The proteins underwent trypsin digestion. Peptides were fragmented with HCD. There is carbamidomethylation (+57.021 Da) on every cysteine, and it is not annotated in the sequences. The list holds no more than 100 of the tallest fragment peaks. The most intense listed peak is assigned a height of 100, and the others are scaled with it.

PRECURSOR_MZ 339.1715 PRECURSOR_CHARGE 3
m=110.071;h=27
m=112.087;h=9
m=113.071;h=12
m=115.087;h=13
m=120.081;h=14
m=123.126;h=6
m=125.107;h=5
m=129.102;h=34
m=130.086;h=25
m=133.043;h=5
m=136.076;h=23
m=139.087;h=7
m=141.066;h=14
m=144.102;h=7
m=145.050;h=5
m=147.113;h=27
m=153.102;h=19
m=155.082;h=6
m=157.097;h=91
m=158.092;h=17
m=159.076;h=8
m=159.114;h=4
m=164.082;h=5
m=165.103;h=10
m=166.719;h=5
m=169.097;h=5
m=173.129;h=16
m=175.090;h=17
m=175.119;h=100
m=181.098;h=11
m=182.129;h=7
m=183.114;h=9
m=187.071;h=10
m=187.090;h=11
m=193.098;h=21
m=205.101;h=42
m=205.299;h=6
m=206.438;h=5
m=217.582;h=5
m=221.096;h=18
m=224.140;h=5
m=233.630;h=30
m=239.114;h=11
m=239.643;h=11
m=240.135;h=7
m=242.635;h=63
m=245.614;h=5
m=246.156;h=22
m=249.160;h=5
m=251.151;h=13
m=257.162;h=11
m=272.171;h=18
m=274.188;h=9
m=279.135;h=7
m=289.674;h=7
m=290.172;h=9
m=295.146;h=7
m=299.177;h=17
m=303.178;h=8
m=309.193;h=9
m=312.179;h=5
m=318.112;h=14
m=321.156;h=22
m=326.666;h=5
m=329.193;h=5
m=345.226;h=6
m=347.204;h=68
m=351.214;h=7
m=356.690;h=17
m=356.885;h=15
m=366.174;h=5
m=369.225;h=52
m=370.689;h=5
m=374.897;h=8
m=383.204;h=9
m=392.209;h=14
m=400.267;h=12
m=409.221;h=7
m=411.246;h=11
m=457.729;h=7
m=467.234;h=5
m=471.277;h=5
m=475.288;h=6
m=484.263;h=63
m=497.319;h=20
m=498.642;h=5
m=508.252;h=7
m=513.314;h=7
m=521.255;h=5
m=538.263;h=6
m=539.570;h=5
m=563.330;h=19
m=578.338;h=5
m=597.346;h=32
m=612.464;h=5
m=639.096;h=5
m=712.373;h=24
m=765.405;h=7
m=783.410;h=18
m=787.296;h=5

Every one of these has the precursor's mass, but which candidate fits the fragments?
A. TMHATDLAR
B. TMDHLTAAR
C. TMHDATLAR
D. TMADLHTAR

It is D, TMADLHTAR.

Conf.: 0.99
What each peak is: 110.071 is imm. H, 112.087 is imm. R-NH3, 158.092 is y1-NH3, 159.076 is int. AD-CO, 165.103 is y3-H2O++, 175.119 is y1, 187.071 is int. AD, 205.101 is a2, 233.630 is y4-H2O++, 239.114 is int. HT, 242.635 is y4++, 246.156 is y2, 251.151 is int. LH, 290.172 is y5-H2O++, 299.177 is y5++, 318.112 is int. MAD, 329.193 is y3-H2O, 347.204 is y3, 356.690 is y6++, 366.174 is int. DLH, 383.204 is y7-H2O++, 392.209 is y7++, 457.729 is y8++, 467.234 is y4-NH3, 484.263 is y4, 508.252 is p++, 597.346 is y5, 712.373 is y6, 765.405 is y7-H2O, 783.410 is y7